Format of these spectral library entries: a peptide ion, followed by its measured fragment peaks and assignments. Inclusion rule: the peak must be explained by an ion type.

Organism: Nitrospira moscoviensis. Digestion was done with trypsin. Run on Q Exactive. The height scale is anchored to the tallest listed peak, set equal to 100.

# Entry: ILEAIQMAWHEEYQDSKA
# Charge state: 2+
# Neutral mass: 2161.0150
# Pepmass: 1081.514
[199.179, 76] "a2+"
[201.086, 33] "int EA"
[216.133, 44] "int SK"
[227.174, 100] "b2+"
[305.181, 38] "y3+"
[313.187, 17] "int AIQ"
[314.169, 69] "int LEA"
[356.217, 64] "b3+"
[420.206, 32] "y4+"
[427.252, 88] "b4+"
[969.422, 22] "y8+"
[1106.481, 29] "y9+"
[1363.603, 31] "y11+"
[1494.613, 27] "y12+"
//
Confidence: 0.99

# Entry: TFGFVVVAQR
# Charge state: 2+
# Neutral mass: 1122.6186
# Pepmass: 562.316
[84.045, 7] "Q-NH3 immonium"
[101.071, 12] "Q immonium"
[112.087, 2] "R-NH3 immonium"
[120.080, 32] "F immonium"
[171.111, 3] "int VA"
[171.148, 3] "int VV-CO"
[175.118, 16] "y1+"
[177.102, 8] "int FG-CO"
[199.143, 3] "int VV"
[200.101, 4] "int AQ"
[205.096, 6] "int FG"
[221.127, 100] "a2+"
[249.122, 25] "b2+"
[286.150, 3] "y2-NH3+"
[288.132, 4] "b3-H2O+"
[303.174, 3] "y2+"
[304.164, 6] "int GFV"
[306.143, 20] "b3+"
[352.165, 3] "int FGF"
[357.184, 4] "y3-NH3+"
[374.211, 9] "y3+"
[403.230, 5] "int GFVV"
[473.281, 14] "y4+"
[572.350, 30] "y5+"
[671.418, 25] "y6+"
[818.474, 7] "y7+"
[875.504, 38] "y8+"
//
Confidence: 0.99

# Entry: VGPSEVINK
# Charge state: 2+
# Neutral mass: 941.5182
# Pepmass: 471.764
[70.066, 82] "P immonium"
[72.081, 100] "V immonium"
[84.045, 6] "E-H2O immonium"
[84.081, 12] "K-NH3 immonium"
[86.097, 62] "L/I immonium"
[127.086, 27] "int GP-CO"
[129.102, 37] "a2+"
[130.086, 8] "y1-NH3+"
[147.112, 18] "y1+"
[155.081, 10] "int GP"
[157.097, 21] "b2+"
[185.092, 11] "int PS"
[217.081, 6] "int SE"
[261.155, 24] "y2+"
[374.237, 14] "y3+"
[393.720, 41] "y7++"
[413.200, 10] "int PSEV"
[602.346, 12] "y5+"
[689.380, 32] "y6+"
[786.438, 8] "y7+"
[843.449, 14] "y8+"
//
Confidence: 0.99

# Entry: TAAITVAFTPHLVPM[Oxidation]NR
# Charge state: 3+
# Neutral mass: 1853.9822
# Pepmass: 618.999
[145.096, 71] "a2+"
[173.091, 100] "b2+"
[175.118, 19] "y1+"
[244.128, 78] "b3+"
[272.158, 19] "int TVA"
[339.200, 8] "b4-H2O+"
[348.200, 7] "int PHL"
[409.735, 7] "y7-CH4SO++"
[441.733, 16] "y7++"
[458.262, 11] "b5+"
[469.250, 25] "y4-CH4SO+"
[490.260, 17] "y8++"
[533.248, 26] "y4+"
[568.318, 15] "y5-CH4SO+"
[632.320, 15] "y5+"
[649.838, 17] "y11++"
[681.403, 12] "y6-CH4SO+"
[740.889, 17] "y13-H2O++"
[745.402, 21] "y6+"
[915.513, 46] "y8-CH4SO+"
[979.509, 28] "y8+"
[1016.558, 7] "y9-CH4SO+"
[1163.627, 9] "y10-CH4SO+"
//
Confidence: 0.99